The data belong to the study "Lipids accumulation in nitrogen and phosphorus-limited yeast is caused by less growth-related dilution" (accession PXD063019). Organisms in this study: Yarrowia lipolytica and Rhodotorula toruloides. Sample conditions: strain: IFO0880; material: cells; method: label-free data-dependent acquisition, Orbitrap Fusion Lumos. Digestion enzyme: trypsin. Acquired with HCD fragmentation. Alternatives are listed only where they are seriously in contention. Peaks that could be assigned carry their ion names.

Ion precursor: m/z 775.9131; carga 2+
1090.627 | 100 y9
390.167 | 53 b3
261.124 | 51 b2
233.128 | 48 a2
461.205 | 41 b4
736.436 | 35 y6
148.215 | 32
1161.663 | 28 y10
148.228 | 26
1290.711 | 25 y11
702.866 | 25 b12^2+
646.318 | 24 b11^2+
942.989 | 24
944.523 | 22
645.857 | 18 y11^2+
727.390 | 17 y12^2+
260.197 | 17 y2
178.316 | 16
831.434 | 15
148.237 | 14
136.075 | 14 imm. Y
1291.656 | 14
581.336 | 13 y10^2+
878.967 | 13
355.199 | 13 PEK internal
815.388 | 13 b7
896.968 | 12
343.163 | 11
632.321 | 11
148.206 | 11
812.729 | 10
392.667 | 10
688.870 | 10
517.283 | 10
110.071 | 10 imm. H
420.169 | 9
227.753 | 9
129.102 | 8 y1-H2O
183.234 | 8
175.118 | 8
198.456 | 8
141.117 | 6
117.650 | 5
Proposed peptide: PYEAPEKPELHIK [likely]; alternatively PYEAPEKPEIHIK [long shot]